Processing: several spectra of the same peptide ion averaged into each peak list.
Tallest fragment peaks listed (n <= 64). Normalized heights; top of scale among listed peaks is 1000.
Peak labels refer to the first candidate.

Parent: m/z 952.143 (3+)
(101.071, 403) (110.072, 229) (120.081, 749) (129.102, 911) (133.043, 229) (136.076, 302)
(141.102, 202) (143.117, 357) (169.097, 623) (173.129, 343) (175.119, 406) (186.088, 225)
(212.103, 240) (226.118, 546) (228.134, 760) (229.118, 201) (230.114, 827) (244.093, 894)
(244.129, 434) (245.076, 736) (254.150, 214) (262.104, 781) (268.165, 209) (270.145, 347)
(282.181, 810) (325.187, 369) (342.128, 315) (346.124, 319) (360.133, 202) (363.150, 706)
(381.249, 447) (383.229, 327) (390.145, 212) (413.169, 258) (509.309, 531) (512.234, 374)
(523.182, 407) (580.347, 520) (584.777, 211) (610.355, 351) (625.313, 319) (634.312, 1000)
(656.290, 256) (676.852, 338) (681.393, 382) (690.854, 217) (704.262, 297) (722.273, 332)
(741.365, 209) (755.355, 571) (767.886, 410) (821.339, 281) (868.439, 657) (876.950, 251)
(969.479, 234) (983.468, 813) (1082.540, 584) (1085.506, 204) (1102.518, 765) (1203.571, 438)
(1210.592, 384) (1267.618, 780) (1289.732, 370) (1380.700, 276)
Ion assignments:
- immonium Q, 101.071
- immonium C(cam), 133.043
- int PA-CO, 141.102
- int PA, 169.097
- int QG, 186.088
- int TQ-H2O, 212.103
- b2-H2O, 226.118
- int VQ, 228.134
- int LD, 229.118
- int TQ, 230.114
- y2-H2O, 244.093
- b2, 244.129
- y2-NH3, 245.076
- y2, 262.104
- int TPA, 270.145
- int PAI, 282.181
- int PED, 342.128
- y3-NH3, 346.124
- int QAC[+57.0215], 360.133
- y3, 363.150
- int PAIV, 381.249
- int TPAI, 383.229
- int C[+57.0215]TQ, 390.145
- int PEDA, 413.169
- int PAIVQ, 509.309
- int PEDAV, 512.234
- y4, 523.182
- int PAIVQA, 580.347
- b12-H2O++, 625.313
- b12++, 634.312
- b6, 656.290
- b13++, 690.854
- y6-H2O, 704.262
- y6, 722.273
- b7, 755.355
- b15-H2O++, 767.886
- y7, 821.339
- b8, 868.439
- b17++, 876.950
- b9, 983.468
- b10, 1082.540
- y10-NH3, 1085.506
- y10, 1102.518
- y11, 1203.571
- b11, 1210.592
- b12, 1267.618
- b13, 1380.700
Assignment: DKPEDAVLDVQGIATVTPAIVQAC[+57.0215]TQD
Confidence in the match: 99%
Modifications: carbamidomethylation on C24; Share of listed intensity explained: 78%; From protein: Acid stress chaperone HdeA (hdeA, P0AES9); Taxon: Escherichia coli; Residues the ladder does not order: D1-K2, P3-A6, A14-V16, P18-I20, Q22-A23, Q26-D27

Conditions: The material is from Escherichia coli. Ion dissociation was performed by HCD.